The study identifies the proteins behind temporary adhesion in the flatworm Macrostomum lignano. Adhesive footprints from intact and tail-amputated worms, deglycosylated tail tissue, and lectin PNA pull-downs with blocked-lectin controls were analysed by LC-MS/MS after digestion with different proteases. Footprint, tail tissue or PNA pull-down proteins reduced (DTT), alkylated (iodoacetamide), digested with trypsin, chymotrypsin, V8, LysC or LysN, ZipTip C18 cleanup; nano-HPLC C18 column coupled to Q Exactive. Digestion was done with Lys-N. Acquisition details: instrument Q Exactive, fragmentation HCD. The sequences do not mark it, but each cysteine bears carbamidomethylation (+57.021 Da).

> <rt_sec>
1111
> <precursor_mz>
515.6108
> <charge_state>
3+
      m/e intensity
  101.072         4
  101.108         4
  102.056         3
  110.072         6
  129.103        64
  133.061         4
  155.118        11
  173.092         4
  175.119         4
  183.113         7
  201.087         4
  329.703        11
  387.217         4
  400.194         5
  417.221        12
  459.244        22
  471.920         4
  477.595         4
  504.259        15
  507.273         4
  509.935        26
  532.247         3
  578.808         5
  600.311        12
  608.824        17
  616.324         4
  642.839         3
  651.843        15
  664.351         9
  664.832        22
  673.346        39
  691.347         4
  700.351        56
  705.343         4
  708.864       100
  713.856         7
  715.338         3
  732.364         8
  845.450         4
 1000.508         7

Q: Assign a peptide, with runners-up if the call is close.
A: KAESQRISLDRQN
Estimated probability: 99%

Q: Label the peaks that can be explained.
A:
* 708.864 = y12++
* 700.351 = y12-NH3++
* 673.346 = y11++
* 509.935 = prec-NH3+++
* 664.832 = y11-NH3++
* 608.824 = y10++
* 417.221 = y3
* 600.311 = y10-NH3++
* 732.364 = y6
* 183.113 = b2-NH3
* 400.194 = y3-NH3
* 845.450 = y7
* 101.108 = a1
* 201.087 = int(AE)
* 173.092 = int(AE-CO)
* 101.072 = imm. Q
* 133.061 = y1
* 532.247 = y4
* 715.338 = y6-NH3
* 102.056 = imm. E

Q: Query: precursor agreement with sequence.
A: Theoretical m/z 515.6095; mass error +2.5 ppm.